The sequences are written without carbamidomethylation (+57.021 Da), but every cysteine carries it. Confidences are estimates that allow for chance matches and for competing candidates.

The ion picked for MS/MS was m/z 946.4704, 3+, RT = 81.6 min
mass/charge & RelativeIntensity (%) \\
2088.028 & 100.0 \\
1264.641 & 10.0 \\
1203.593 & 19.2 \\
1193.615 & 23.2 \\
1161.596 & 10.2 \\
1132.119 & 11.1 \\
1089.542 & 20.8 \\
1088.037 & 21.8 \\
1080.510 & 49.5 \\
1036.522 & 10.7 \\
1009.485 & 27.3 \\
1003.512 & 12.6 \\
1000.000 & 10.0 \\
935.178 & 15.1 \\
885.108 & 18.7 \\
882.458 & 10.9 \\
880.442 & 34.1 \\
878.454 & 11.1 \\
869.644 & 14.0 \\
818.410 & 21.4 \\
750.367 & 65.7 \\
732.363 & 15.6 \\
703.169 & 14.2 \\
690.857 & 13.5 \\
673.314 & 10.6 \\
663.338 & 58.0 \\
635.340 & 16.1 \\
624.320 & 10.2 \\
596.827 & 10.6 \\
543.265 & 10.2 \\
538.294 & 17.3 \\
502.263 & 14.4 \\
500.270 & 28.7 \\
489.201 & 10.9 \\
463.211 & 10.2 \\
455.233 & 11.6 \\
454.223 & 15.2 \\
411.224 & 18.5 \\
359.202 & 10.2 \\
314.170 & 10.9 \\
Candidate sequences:
  DLSLAYSPGVAEPCLAIAENIEDVYK | fairly high, 90%
Theoretical neutral mass: 2836.3841 Da
Precursor mass error: +1.9 ppm
Matched intensity: 62%
From protein: Allosteric NADP-dependent malic enzyme (SAMN05444388_101263, A0A1M5G5Q8)
Species: Flavobacterium johnsoniae
Observed mass: 2836.389 Da
Order taken from the database: D1-A5, P8-V10, A11-E12, P13-L15, N20-K26
Matched peaks: internal IAE = 314.170 | b4-H2O = 411.224 | b5 = 500.270 | a6 = 635.340 | b6 = 663.338 | b7-H2O = 732.363 | b7 = 750.367 | y7 = 880.442 | b10 = 1003.512 | y8 = 1009.485 | y9 = 1080.510 | y20²⁺ = 1088.037 | y10 = 1193.615 | b12 = 1203.593 | y11 = 1264.641 | y19 = 2088.028

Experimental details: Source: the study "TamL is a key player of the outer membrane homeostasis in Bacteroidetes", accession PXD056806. The sample was obtained from Flavobacterium johnsoniae. Conditions of this sample: medium: CYE medium. The protease used was trypsin. Which instrument? timsTOF Pro.